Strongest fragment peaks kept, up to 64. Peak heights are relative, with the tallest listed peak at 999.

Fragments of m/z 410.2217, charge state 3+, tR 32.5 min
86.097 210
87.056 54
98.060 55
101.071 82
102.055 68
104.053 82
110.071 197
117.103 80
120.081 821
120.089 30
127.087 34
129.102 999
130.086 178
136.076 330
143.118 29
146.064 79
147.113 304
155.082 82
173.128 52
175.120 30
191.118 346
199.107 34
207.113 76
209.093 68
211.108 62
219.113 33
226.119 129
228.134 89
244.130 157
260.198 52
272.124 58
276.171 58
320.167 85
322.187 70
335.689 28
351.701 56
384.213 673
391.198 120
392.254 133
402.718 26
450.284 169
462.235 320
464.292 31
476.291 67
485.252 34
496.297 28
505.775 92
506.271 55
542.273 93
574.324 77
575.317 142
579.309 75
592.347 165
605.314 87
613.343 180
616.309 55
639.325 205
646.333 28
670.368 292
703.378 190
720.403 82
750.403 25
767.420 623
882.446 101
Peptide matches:
1. AFKDPGYFRK [99%]
Formula: C59H85N15O14
Theoretical neutral mass: 1227.6400 Da
Precursor error: +2.6 ppm
Cleavages seen: 8 of 9
Protein: Zinc finger protein 865 (ZNF865, P0CJ78)
Residues: 997-1006
Protein's organism: Homo sapiens
Observed mass: 1227.643 Da
Order not shown by the fragments: F8-R9
Fragment assignments:
y1-H2O: 129.10
imm F: 120.08
y6++: 384.21
y6: 767.42
a2: 191.12
imm Y: 136.08
b4: 462.24
y1: 147.11
y5: 670.37
y4: 613.34
y1-NH3: 130.09
y3: 450.28
int KD: 244.13
int FKD: 391.20
y7: 882.45
y8++: 505.78
int PG: 155.08
y9++: 579.31
int FK: 276.17
b6: 616.31
int PG-CO: 127.09
b2: 219.11
y5++: 335.69

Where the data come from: Species sampled: Homo sapiens. Sample conditions: strain: U2OS; treatment: hydroxyurea; time: 2 h; extract: His10-SUMO-2 conjugate purification (denaturing). The protein sample was treated with trypsin for digestion. The fragmentation method was HCD.